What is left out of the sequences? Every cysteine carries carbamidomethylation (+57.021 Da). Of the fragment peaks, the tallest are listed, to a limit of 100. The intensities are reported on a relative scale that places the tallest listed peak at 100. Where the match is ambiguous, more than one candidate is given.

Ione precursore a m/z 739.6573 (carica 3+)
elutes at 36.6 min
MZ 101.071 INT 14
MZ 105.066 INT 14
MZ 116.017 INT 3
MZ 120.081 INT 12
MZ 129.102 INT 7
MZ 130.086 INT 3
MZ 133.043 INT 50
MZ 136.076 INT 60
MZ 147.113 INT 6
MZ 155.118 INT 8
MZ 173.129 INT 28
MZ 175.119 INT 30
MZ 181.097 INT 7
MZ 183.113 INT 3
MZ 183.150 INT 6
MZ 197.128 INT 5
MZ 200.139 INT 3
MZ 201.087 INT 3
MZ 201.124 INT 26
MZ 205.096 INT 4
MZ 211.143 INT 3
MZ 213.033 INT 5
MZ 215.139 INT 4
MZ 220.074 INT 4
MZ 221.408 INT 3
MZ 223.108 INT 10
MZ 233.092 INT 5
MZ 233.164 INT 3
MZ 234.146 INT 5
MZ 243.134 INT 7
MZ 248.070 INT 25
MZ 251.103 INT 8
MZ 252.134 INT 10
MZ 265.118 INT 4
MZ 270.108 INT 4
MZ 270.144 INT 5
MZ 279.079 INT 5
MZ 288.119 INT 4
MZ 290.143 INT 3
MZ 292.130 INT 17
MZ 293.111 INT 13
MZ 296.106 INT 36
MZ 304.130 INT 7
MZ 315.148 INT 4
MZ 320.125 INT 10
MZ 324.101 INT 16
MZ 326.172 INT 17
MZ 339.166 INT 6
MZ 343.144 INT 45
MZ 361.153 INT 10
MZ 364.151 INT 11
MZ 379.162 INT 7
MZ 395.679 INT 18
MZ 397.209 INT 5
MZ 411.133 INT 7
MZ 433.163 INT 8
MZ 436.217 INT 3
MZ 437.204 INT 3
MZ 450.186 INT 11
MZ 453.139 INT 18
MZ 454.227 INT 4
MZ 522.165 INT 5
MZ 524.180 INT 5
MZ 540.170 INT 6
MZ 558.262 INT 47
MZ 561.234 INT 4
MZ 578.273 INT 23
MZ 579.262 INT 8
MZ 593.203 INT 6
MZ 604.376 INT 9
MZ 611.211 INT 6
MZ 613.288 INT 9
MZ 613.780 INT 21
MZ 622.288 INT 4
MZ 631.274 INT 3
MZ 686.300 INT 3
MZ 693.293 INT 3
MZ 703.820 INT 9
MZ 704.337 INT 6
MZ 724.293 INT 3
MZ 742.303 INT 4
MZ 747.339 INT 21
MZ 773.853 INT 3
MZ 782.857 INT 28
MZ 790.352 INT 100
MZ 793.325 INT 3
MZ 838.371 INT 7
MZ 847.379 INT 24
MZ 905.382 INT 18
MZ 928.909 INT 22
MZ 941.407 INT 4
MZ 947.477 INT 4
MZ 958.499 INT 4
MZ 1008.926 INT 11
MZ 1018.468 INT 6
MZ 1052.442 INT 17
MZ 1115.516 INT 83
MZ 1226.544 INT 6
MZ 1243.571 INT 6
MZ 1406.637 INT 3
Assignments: 101.071 [Q immonium] | 133.043 [C(cam) immonium] | 136.076 [Y immonium] | 173.129 [a2] | 175.119 [y1] | 183.113 [b2-H2O] | 183.150 [int. PL-CO] | 201.087 [int. EA] | 201.124 [b2] | 211.143 [int. PL] | 220.074 [int. SC-CO] | 223.108 [int. SY-CO] | 233.092 [int. SY-H2O] | 248.070 [int. SC] | 251.103 [int. SY] | 265.118 [int. YE-CO] | 270.108 [int. EAS-H2O] | 288.119 [int. EAS] | 290.143 [y2] | 292.130 [int. YQ] | 293.111 [int. YE] | 296.106 [int. CY-CO] | 324.101 [int. CY] | 326.172 [int. PLD] | 343.144 [b3-H2O] | 361.153 [b3] | 364.151 [int. YEA] | 379.162 [int. SYQ] | 395.679 [y6++] | 411.133 [int. SCY] | 454.227 [int. QPLD] | 524.180 [int. CYEA] | 558.262 [y9++] | 578.273 [y4] | 613.288 [y10-H2O++] | 613.780 [y10-NH3++] | 622.288 [y10++] | 693.293 [y5] | 703.820 [y11++] | 724.293 [b6] | 747.339 [y12++] | 773.853 [y13-H2O++] | 782.857 [y13++] | 790.352 [y6] | 793.325 [b7-H2O] | 838.371 [y14-H2O++] | 847.379 [y14++] | 905.382 [y7] | 928.909 [y15++] | 1008.926 [y16++] | 1018.468 [y8] | 1052.442 [y17++] | 1115.516 [y9] | 1226.544 [y10-NH3] | 1243.571 [y10] | 1406.637 [y11]
Best match: ISCYEASYQPLDPDKCDR
Posterior probability: 99%
Lower-ranked matches: none found
Mods: only the fixed ones
Theoretical neutral mass: 2215.9514 Da
Backbone bonds with an ion: 16 of 17
Protein match: 6-phosphofructo-2-kinase/fructose-2,6-bisphosphatase 3 (PFKFB3, Q16875)
Position in protein: 191-208
Taxon: Homo sapiens
Measured neutral mass: 2215.950 Da
Order not fixed by the main ion series: K15-C16

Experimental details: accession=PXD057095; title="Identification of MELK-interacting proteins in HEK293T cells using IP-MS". The specimen is from Homo sapiens. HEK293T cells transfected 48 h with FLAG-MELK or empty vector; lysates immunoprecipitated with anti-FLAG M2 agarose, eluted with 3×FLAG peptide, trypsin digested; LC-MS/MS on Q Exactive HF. Digestion protease: trypsin. Measured on Q Exactive HF (HCD).